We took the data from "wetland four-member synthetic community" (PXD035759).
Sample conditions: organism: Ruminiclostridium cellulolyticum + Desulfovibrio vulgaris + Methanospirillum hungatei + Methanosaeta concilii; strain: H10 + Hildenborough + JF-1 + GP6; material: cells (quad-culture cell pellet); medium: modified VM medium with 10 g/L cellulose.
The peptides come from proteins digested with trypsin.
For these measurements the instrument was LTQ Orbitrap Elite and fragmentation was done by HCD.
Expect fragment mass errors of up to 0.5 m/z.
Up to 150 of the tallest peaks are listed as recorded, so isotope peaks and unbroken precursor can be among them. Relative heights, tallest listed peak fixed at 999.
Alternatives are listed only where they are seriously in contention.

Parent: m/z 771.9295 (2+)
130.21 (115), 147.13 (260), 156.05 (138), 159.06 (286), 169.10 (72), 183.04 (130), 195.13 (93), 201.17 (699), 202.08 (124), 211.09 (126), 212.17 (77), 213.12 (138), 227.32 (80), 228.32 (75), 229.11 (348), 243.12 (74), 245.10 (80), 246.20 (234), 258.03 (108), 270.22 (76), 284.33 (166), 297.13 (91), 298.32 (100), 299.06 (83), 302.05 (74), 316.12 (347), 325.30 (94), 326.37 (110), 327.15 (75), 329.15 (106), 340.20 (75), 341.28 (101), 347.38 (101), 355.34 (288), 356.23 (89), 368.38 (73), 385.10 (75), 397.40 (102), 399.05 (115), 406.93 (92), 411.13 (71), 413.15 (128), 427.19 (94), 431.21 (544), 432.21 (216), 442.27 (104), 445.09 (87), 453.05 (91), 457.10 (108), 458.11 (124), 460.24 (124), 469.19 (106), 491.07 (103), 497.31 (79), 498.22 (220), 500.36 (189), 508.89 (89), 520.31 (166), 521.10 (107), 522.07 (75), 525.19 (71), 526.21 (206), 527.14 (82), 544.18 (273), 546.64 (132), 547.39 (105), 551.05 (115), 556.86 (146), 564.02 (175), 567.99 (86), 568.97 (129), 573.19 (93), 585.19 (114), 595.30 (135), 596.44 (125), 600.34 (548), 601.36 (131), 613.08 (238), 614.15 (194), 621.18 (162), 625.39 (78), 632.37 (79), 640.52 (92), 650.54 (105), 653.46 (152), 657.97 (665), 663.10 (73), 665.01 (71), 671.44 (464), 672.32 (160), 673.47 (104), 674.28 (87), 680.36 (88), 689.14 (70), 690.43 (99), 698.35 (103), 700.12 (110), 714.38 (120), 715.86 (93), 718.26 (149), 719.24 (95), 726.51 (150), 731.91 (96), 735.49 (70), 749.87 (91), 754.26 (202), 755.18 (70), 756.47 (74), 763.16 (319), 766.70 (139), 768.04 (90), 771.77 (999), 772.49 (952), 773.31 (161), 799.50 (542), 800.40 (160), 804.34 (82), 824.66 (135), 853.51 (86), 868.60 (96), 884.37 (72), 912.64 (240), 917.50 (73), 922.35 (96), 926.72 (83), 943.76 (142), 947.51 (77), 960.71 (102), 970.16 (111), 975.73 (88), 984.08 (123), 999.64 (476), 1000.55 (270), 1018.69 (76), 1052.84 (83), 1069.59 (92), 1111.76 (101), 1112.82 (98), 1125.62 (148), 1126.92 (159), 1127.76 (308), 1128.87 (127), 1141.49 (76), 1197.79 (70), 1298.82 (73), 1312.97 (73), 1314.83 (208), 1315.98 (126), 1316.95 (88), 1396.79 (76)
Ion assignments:
mz,ion
147.13,y1 +K
246.20,y2 +V
600.34,y5 +PAW
671.44,y6 +A
799.50,y7 +K
912.64,y8 +I
999.64,y9 +S
1314.83,y12 +SDI
657.97,y12++
229.11,b2 +DI
316.12,b3 +S
431.21,b4 +D
544.18,b5 +I
1396.79,b13
211.09,b2-H2O
413.15,b4-H2O
526.21,b5-H2O
201.17,a2
763.16,prec-H2O++
159.06,imm W
527.14,b5-H2O iso1
601.36,y5 iso1
672.32,y6 iso1
800.40,y7 iso1
1000.55,y9 iso1
1315.98,y12 iso1
Proposed peptide: DISDISIKAPAWVK
Estimated confidence: firm, 99%
Modifications: none; Elemental formula: C71H115N17O21; Mass error: -0.6 ppm; Matched intensity: 34%; Backbone bonds with an ion: 10 of 13; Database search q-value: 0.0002; Protein match: Glucanase (Ccel_0734, B8I7V6); Location: 566-579; Species: Ruminiclostridium cellulolyticum; Precursor neutral mass: 1541.844 Da; Residues the ladder does not order: D1-I2, P10-W12